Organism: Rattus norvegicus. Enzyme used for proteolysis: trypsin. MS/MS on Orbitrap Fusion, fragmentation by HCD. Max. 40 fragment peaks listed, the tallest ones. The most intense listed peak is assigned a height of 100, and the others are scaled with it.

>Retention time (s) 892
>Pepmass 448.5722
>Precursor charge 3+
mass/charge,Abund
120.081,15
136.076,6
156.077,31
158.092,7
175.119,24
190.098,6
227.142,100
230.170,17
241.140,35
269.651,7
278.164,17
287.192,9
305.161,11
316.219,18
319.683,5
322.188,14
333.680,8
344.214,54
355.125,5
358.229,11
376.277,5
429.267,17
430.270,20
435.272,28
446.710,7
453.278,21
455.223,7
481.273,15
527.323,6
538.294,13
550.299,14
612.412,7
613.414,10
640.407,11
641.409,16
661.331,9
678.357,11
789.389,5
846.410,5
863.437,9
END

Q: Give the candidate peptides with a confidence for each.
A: (tmt)-GGHGQQDLFR, probability 0.99

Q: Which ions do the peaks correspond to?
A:
120.081  F immonium
158.092  y1-NH3
175.119  y1
230.170  intact tag
241.140  b3(2+)
269.651  b4(2+)
287.192  b1
305.161  y2-NH3
316.219  a2
322.188  y2
333.680  b5(2+)
344.214  b2
435.272  y3
446.710  b7-NH3(2+)
453.278  a3
455.223  b7(2+)
481.273  b3
538.294  b4
550.299  y4
661.331  y5-NH3
678.357  y5
789.389  y6-NH3
846.410  y7-NH3
863.437  y7

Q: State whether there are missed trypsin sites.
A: Zero.